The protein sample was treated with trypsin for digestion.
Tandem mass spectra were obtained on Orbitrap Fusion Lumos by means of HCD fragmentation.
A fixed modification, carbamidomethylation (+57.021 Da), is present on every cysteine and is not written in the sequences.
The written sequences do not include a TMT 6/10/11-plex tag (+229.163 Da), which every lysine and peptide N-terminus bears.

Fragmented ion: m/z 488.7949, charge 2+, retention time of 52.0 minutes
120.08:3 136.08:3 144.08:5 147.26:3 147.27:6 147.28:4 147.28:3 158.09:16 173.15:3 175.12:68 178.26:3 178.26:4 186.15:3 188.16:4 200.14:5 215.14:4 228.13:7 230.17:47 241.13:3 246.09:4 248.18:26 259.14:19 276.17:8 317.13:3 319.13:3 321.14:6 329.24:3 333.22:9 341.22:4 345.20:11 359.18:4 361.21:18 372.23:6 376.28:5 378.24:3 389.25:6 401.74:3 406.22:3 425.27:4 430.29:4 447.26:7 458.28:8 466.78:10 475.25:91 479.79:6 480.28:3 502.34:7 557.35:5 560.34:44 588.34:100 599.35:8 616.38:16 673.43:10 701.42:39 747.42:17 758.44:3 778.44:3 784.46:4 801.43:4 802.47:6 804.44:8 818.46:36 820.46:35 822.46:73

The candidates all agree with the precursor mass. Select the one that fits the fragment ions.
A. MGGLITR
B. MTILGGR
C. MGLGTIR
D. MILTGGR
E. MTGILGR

Final answer: A, MGGLITR.

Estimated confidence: 0.99
Assigned peaks:
158.09	y1-NH3
175.12	y1
215.14	int IT
228.13	int GGL
230.17	intact tag
259.14	y2-NH3
276.17	y2
333.22	a1
341.22	int GGLI
361.21	b1
372.23	y3-NH3
389.25	y3
447.26	a3
475.25	b3
479.79	precursor-H2O++
480.28	precursor-NH3++
502.34	y4
560.34	a4
588.34	b4
599.35	y6-NH3
616.38	y6
673.43	a5
701.42	b5
784.46	b6-H2O
802.47	b6